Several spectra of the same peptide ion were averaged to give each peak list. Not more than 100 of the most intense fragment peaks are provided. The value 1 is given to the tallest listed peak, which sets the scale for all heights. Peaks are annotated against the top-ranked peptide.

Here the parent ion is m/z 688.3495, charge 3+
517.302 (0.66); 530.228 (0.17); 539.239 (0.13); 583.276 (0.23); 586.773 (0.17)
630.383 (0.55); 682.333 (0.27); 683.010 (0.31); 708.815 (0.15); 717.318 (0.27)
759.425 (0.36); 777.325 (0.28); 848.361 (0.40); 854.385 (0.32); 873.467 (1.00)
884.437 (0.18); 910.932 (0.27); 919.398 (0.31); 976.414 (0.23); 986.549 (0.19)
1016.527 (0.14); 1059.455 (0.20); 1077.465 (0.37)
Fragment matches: 517.302 [y5] | 530.228 [b10-H2O++] | 539.239 [b10++] | 586.773 [b11-H2O++] | 630.383 [y6] | 682.333 [precursor-H2O+++] | 717.318 [b13++] | 759.425 [y7] | 777.325 [b6] | 848.361 [b7] | 873.467 [y8] | 919.398 [b8] | 976.414 [b9] | 986.549 [y9] | 1059.455 [b10-H2O] | 1077.465 [b10]
Peptide matches: {"RYPMNDAAGTINEIGATIR": "99%"}
Molecular formula: C87H143N27O29S
Explained intensity: 78%
Bond coverage: 9 of 18
Order not shown by the fragments: R1-D6, G15-R19

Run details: Species of origin: Zea mays. The peptide ions were fragmented by CID.